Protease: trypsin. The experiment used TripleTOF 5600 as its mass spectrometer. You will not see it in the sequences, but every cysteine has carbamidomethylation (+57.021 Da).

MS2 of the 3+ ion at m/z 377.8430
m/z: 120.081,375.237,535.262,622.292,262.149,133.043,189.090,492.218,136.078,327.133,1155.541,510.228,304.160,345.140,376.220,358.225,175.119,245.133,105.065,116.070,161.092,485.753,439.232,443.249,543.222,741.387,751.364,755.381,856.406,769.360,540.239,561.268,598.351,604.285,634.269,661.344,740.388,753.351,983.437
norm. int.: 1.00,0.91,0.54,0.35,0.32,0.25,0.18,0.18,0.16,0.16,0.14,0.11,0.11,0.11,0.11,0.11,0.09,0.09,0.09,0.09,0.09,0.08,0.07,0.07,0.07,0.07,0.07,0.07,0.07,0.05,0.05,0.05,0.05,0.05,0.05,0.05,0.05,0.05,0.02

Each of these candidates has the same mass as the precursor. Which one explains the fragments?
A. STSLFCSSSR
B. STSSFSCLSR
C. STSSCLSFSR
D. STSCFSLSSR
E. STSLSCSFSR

Option B. Matched b and y ions by option: 4 for A, 9 for B, 5 for C, 4 for D and 4 for E.

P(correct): 99%
Interpreted peaks: y1 175.119, y2 262.149, y3 375.237, y4 535.262, y5 622.292, y6 769.360, y7 856.406, b2 189.090, b5 510.228, y5-H2O 604.285, y6-H2O 751.364, b4-H2O 345.140, b5-H2O 492.218, a2 161.092, Imm-F 120.081, Imm-C(cam) 133.043